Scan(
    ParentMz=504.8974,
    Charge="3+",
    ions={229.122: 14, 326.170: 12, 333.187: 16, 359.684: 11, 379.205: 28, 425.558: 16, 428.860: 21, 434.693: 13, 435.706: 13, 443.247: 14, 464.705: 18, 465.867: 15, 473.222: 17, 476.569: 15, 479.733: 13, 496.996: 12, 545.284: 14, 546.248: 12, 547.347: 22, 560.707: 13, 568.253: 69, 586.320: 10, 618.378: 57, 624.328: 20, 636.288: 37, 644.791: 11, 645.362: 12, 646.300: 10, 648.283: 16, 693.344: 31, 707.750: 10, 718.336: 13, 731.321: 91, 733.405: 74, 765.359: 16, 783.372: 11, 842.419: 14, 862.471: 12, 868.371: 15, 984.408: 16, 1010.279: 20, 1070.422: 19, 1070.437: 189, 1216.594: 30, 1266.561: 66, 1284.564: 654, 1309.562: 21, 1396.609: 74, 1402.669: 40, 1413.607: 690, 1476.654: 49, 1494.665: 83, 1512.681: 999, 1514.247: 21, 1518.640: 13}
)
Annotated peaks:
ion	m/z
b2	229.122
y9+++	428.860
y6++	434.693
b3	443.247
b7-NH3++	464.705
b7++	473.222
y4	568.253
y5	731.321
y6	868.371
y8	1070.437
y9-H2O	1266.561
y9	1284.564
y10-NH3	1396.609
y10	1413.607
parent	1512.681
Shortlist:
1) VEK[hydroxyisobutyryl]SDHYFMDR: 90%
Calculated monoisotopic mass: 1511.6715 Da
Precursor error: -0.7 ppm
Explained intensity: 77%
Backbone bonds with an ion: 6 of 10
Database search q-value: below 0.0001
Protein match: Leucine-rich PPR motif-containing protein, mitochondrial (Lrpprc, Q6PB66)
Position in protein: 292-302
Observed mass: 1511.670 Da
Order not shown by the fragments: S4-D5, F8-R11

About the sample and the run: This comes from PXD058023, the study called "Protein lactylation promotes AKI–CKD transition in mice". The biological source of the sample is Mus musculus. Experimental condition: material: kidney. The proteins were cleaved with trypsin. Spectra from timsTOF Pro. Peaks come from MaxQuant's processed lists, in which most multiply charged fragments are given as 1+.